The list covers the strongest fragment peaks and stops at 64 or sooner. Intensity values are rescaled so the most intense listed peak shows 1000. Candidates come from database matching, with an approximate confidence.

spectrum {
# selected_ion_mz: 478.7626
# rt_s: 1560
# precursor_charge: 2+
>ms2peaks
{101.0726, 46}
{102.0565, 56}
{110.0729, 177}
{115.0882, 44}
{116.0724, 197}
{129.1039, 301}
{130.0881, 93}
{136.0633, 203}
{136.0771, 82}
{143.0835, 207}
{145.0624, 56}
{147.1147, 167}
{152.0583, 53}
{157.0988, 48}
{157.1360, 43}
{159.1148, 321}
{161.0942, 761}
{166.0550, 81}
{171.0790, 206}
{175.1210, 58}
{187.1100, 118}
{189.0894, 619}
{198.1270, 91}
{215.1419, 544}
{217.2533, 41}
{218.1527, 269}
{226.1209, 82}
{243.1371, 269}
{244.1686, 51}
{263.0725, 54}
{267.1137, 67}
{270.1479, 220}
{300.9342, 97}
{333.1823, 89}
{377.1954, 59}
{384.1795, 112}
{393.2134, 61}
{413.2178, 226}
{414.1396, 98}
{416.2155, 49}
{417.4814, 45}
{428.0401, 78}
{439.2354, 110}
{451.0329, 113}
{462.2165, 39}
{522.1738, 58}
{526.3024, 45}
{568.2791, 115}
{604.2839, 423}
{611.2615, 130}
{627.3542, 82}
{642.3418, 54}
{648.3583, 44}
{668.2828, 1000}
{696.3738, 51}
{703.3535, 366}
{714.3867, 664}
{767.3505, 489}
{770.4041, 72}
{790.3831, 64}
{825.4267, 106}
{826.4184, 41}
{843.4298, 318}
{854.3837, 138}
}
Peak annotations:
- 147.1147: y1
- 413.2178: y3
- 526.3024: y4
- 627.3542: y5
- 714.3867: y6
- 843.4298: y7
- 243.1371: b2
- 129.1039: y1-H2O
- 130.0881: y1-NH3
- 696.3738: y6-H2O
- 825.4267: y7-H2O
- 215.1419: a2
- 439.2354: int STIH
- 102.0565: imm E
- 110.0729: imm H
Possible peptides:
#1 IESTIHEK (99%)
PTMs: none
Formula: C41H69N11O15
Monoisotopic mass: 955.4975 Da
Neutral mass: 955.511 Da
Cleavage: one end was not made by the enzyme
Order not shown by the fragments: H6-E7

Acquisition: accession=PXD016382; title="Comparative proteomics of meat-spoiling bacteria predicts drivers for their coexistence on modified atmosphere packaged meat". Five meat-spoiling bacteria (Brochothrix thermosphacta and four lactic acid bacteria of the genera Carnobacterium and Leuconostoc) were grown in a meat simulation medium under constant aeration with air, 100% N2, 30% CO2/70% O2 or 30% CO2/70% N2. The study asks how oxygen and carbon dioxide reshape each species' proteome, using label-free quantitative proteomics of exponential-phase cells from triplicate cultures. Experimental condition: material: bacterial cells; medium: meat simulation medium; time: exponential growth phase. The sample was digested using trypsin. Acquired on Q Exactive HF-X with HCD.